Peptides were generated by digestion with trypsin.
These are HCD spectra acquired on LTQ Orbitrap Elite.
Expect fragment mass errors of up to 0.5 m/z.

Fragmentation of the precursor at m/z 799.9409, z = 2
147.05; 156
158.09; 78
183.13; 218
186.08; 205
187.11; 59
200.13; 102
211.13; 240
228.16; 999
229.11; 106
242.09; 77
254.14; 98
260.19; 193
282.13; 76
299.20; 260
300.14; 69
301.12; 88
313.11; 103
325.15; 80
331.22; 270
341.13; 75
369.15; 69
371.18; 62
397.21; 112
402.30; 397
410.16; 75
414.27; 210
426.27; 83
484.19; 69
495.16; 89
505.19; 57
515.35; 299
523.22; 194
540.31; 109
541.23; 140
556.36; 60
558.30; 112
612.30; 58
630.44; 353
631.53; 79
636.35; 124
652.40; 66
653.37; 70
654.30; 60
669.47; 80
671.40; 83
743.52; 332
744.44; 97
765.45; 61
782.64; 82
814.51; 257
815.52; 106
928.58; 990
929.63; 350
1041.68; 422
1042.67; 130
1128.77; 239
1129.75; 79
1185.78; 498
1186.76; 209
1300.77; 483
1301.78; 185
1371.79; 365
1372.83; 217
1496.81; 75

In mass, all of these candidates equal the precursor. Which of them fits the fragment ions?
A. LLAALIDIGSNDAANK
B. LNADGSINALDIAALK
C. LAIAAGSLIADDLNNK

Answer: B
Matched b and y ions stand at 5 for A, 19 for B and 4 for C.

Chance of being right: 99%
Assigned peaks: y1 (147.05); a2 (200.13); b2-NH3 (211.13); b2 (228.16); y2-H2O (242.09); y2 (260.19); b3-NH3 (282.13); b3 (299.20); y3 (331.22); b4-NH3 (397.21); y4 (402.30); b4 (414.27); y5 (515.35); b6-H2O (540.31); b6-NH3 (541.23); b6 (558.30); y6-H2O (612.30); y6 (630.44); y6 isotope (631.53); b7-H2O (653.37); b7 (671.40); y7 (743.52); y7 isotope (744.44); y8 (814.51); y8 isotope (815.52); y9 (928.58); y9 isotope (929.63); y10 (1041.68); y10 isotope (1042.67); y11 (1128.77); y11 isotope (1129.75); y12 (1185.78); y12 isotope (1186.76); y13 (1300.77); y13 isotope (1301.78); y14 (1371.79); y14 isotope (1372.83)